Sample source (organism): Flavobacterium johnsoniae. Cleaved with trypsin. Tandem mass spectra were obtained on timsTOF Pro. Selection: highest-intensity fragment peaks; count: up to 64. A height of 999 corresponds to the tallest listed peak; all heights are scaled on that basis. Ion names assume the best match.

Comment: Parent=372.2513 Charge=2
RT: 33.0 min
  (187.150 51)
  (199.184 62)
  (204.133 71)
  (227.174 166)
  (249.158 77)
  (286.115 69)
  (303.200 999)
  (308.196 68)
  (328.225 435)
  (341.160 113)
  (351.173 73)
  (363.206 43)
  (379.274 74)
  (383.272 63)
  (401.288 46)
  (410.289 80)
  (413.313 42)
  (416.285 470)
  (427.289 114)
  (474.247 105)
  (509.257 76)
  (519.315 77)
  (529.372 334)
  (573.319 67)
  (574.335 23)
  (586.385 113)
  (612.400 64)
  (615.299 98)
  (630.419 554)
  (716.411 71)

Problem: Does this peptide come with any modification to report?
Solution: None.

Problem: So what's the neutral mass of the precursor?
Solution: 742.488 Da, found by subtracting 1.00728 from the m/z and multiplying the difference by 2.

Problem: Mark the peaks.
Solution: y2 = 204.13, internal LL = 227.17, y3 = 303.20, b3 = 328.23, y4 = 416.29, internal TLLV = 427.29, y5 = 529.37, y6-H2O = 612.40, y6 = 630.42

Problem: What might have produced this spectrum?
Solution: LTLLVGK
Certainty: 90%

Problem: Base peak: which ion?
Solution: m/z 303.200 is identified as y3, representing the last 3 residues (VGK), charge 1+.

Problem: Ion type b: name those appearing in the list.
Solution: b3.